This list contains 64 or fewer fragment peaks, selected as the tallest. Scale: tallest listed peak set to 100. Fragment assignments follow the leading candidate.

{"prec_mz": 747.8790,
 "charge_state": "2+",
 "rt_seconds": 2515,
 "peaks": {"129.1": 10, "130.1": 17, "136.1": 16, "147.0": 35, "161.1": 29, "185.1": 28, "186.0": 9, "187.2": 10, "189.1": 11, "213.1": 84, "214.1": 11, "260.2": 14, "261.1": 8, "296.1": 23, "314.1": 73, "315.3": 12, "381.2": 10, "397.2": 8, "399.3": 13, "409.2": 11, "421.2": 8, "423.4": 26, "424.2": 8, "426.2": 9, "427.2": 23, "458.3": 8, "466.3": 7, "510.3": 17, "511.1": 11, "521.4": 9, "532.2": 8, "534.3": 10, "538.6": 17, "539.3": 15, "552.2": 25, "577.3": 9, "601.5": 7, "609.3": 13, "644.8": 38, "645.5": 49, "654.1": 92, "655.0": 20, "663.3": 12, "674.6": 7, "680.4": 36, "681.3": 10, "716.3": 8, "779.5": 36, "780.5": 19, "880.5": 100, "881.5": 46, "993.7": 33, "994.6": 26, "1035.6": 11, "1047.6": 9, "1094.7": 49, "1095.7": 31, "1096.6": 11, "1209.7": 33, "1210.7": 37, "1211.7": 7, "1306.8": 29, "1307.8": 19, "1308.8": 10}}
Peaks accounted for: y1+ at 147.0 | y2+ at 260.2 | y3+ at 423.4 | y4+ at 552.2 | y5+ at 680.4 | y6+ at 779.5 | y7+ at 880.5 | y8+ at 993.7 | y9+ at 1094.7 | y10+ at 1209.7 | y11+ at 1306.8 | y11++ at 654.1 | b2+ at 189.1 | b7+ at 716.3 | y1-H2O+ at 129.1 | y1-NH3+ at 130.1 | y5-NH3+ at 663.3 | a2+ at 161.1 | Imm-Y at 136.1 | y3+ isotope at 424.2 | y5+ isotope at 681.3 | y6+ isotope at 780.5 | y7+ isotope at 881.5 | y8+ isotope at 994.6 | y9+ isotope at 1095.7 | y11+ isotope at 1307.8
Plausible peptides: {"GMPDTLTVQEYIK": "almost certain"}
Modified residues: none | Molecular formula: C66H107N15O22S | Calculated mass: 1493.7436 Da | Intensity explained: 54% | Bond coverage: 11 of 12 | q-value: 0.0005 | Source protein: ABC transporter related (Ccel_0966, B8I968) | Residues: 85-97

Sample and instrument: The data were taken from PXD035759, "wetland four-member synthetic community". The protein sample was treated with trypsin for digestion. Data were collected with HCD fragmentation on LTQ Orbitrap Elite. Fragments were measured at unit resolution, so match them within 0.5 m/z.